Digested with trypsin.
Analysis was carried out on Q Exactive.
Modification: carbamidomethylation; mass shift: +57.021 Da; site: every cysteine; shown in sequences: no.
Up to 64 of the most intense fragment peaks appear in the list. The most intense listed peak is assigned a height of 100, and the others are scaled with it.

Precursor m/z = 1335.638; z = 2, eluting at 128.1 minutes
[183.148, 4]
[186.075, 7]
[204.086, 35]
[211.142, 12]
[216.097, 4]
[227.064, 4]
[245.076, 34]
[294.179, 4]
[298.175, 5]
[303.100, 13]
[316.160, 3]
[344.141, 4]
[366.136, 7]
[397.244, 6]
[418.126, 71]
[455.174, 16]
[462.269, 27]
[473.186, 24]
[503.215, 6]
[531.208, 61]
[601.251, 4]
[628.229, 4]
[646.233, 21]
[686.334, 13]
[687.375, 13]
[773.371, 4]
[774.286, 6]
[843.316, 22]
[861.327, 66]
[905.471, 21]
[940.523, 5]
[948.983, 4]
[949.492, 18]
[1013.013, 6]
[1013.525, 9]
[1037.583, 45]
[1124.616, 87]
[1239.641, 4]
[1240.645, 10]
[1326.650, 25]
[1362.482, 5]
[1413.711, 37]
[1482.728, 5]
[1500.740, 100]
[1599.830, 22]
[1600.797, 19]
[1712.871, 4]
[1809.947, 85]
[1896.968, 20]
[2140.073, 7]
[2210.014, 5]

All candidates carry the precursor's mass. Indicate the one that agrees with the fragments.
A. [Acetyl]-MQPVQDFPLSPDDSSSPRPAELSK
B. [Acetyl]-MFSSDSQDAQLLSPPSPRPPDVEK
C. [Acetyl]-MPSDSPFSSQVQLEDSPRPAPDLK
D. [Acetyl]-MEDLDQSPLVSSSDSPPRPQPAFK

D, sequence [Acetyl]-MEDLDQSPLVSSSDSPPRPQPAFK.

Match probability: 99%
Peak labels: PL-CO internal 183.15; PL internal 211.14; QS internal 216.10; ED-H2O internal 227.06; ED internal 245.08; y2+ 294.18; SPL internal 298.18; b2+ 303.10; DLD internal 344.14; SPLV internal 397.24; b3+ 418.13; y4+ 462.27; EDLD internal 473.19; a4+ 503.22; b4+ 531.21; b5-H2O+ 628.23; b5+ 646.23; y6+ 687.38; b6+ 774.29; b7-H2O+ 843.32; b7+ 861.33; y17++ 905.47; y8+ 940.52; y18++ 948.98; y19++ 1013.01; y9+ 1037.58; y10+ 1124.62; y11+ 1239.64; parent-H2O++ 1326.65; y13+ 1413.71; y14-H2O+ 1482.73; y14+ 1500.74; y15+ 1599.83; y16+ 1712.87; y17+ 1809.95; y18+ 1896.97; y20+ 2140.07